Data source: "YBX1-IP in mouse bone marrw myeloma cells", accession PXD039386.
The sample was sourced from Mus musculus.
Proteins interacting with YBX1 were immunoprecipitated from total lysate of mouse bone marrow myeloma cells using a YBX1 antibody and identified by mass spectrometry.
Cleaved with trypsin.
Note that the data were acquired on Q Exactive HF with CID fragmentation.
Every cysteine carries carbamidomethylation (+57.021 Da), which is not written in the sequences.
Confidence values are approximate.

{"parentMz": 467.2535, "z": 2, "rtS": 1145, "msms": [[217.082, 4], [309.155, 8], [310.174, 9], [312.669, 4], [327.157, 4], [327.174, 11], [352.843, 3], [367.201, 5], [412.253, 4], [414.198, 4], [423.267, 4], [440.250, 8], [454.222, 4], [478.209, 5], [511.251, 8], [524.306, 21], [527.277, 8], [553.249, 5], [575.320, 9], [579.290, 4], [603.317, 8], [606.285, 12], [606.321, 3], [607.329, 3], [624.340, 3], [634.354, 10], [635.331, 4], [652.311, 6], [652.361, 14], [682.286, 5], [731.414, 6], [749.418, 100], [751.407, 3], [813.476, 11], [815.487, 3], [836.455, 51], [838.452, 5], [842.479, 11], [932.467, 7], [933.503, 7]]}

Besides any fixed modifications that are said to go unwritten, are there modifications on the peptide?
Nope.

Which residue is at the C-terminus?
Lysine [K].

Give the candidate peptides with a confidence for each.
#1 PSPQTIYK, probability 99%

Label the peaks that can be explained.
310.174 y2, 414.198 int(SPQT), 423.267 y3, 440.250 int(PQTI), 511.251 b5, 524.306 y4, 603.317 int(PQTIY), 606.321 b6-H2O, 624.340 b6, 634.354 y5-H2O, 635.331 y5-NH3, 652.361 y5, 731.414 y6-H2O, 749.418 y6, 836.455 y7, 933.503 precursor

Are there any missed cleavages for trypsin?
None present.

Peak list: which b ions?
b5 and b6.

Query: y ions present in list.
y2, y3, y4, y5, y6 and y7.